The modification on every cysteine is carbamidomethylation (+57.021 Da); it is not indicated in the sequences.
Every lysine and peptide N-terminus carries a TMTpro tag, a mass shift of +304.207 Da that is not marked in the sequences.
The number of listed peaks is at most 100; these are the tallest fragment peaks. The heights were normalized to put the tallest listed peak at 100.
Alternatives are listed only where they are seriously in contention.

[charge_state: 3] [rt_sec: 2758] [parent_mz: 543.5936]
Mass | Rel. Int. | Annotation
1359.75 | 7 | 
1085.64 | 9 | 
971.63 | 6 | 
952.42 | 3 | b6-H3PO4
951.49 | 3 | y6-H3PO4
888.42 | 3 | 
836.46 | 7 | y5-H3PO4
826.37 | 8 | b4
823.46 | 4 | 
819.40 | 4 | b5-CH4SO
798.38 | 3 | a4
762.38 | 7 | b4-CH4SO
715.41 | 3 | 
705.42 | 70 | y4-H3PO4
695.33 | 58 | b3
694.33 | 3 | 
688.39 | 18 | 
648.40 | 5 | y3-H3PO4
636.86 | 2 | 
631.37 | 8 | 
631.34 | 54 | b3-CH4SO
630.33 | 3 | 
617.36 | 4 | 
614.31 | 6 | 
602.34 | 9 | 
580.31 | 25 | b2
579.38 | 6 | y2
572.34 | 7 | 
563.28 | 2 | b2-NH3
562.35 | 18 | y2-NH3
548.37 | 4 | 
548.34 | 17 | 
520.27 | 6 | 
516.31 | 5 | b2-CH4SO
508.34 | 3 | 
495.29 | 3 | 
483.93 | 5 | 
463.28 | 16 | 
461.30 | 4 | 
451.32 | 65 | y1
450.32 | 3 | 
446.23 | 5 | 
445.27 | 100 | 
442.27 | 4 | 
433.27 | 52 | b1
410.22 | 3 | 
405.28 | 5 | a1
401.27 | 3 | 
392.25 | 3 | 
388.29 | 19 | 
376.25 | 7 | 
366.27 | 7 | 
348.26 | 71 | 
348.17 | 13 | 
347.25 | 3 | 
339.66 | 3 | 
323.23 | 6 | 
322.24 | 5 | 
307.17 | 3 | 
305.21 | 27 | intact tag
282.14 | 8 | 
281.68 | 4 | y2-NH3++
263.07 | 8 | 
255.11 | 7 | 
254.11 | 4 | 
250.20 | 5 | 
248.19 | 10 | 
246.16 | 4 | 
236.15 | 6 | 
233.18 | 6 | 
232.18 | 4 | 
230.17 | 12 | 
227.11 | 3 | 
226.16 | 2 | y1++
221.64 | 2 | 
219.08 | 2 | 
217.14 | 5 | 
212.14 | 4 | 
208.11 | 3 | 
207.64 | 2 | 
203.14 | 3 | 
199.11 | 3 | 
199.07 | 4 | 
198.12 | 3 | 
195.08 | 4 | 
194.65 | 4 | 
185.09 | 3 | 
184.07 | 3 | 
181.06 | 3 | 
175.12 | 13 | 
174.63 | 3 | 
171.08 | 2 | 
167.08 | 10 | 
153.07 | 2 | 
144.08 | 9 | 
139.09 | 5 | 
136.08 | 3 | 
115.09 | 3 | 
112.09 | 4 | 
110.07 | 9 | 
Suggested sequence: QM(+15.99)DMGS(+79.97)QK (0.99)
Modified residues: oxidation on M2 and phosphorylation on S6; Formula: C51[13C]14H112N13[15N]4O24PS2; Theoretical neutral mass: 1627.7596 Da; Backbone bonds with an ion: 6 of 7; Source protein: Centriole, cilia and spindle-associated protein (Ccsap, A0ABK0LGN9)

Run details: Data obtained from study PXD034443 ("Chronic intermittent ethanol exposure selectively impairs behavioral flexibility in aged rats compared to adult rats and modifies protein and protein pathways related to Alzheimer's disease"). Species of origin: Rattus norvegicus. Sample conditions: material: hippocampus; time: aged (70 weeks old at start); extract: phosphopeptide enrichment; tmt mix: ethanol gavage and water gavage rats; fraction: 5. Proteolytic enzyme: trypsin. The data come from Q Exactive HF.